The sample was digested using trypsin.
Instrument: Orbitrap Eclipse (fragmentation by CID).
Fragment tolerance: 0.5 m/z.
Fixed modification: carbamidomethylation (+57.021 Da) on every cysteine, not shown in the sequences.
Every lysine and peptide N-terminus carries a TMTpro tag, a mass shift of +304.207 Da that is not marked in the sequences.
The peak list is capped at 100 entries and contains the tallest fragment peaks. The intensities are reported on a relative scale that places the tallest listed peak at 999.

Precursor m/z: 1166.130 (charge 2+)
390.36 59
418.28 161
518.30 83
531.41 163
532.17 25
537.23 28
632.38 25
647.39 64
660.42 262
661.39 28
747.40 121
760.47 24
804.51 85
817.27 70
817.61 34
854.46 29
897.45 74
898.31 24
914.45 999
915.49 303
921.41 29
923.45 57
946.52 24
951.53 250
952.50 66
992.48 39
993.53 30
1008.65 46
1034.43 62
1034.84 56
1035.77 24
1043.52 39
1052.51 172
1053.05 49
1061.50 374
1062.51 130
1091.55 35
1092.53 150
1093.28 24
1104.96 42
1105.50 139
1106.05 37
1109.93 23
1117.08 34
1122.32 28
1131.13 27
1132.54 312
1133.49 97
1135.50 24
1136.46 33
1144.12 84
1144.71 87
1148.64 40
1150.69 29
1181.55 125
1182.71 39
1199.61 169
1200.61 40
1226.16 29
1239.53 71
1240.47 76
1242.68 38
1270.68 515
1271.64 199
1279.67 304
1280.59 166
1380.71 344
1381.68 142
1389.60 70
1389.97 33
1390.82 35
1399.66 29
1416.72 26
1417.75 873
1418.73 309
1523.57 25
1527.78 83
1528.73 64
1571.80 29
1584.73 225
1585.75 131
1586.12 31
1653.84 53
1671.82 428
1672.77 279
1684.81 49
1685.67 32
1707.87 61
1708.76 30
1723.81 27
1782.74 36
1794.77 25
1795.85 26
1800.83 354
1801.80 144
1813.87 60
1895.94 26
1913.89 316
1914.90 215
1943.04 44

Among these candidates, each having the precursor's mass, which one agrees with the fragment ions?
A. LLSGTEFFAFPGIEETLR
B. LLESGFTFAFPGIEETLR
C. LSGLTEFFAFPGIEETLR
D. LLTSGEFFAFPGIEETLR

B.

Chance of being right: 0.99
Explained peaks: {"y4": 518.30, "y5": 647.39, "y6": 760.47, "y7": 817.27, "y8": 914.45, "y9": 1061.50, "y10": 1132.54, "y11": 1279.67, "y12": 1380.71, "y13": 1527.78, "y14": 1584.73, "y15": 1671.82, "y16": 1800.83, "y17": 1913.89, "b1": 418.28, "b3": 660.42, "b4": 747.40, "b5": 804.51, "b6": 951.53, "b7": 1052.51, "b8": 1199.61, "b9": 1270.68, "b10": 1417.75, "b12": 1571.80, "b13": 1684.81, "b14": 1813.87, "b15": 1943.04, "y8-NH3": 897.45, "y9-H2O": 1043.52, "y15-H2O": 1653.84, "y17-H2O": 1895.94, "b8-H2O": 1181.55, "b10-H2O": 1399.66, "a1": 390.36, "a3": 632.38, "a6": 923.45, "a9": 1242.68, "b2 or y9^2": 531.41, "b3+i": 661.39, "y8-NH3+i": 898.31, "y8+i": 915.49, "b6+i": 952.50, "y9+i": 1062.51, "y10+i": 1133.49, "b8-H2O+i": 1182.71, "b8+i": 1200.61, "b9+i": 1271.64, "y11+i": 1280.59, "y12+i": 1381.68, "b10+i": 1418.73, "y13+i": 1528.73, "y14+i": 1585.75, "y15+i": 1672.77, "b13+i": 1685.67, "y16+i": 1801.80, "y17+i": 1914.90}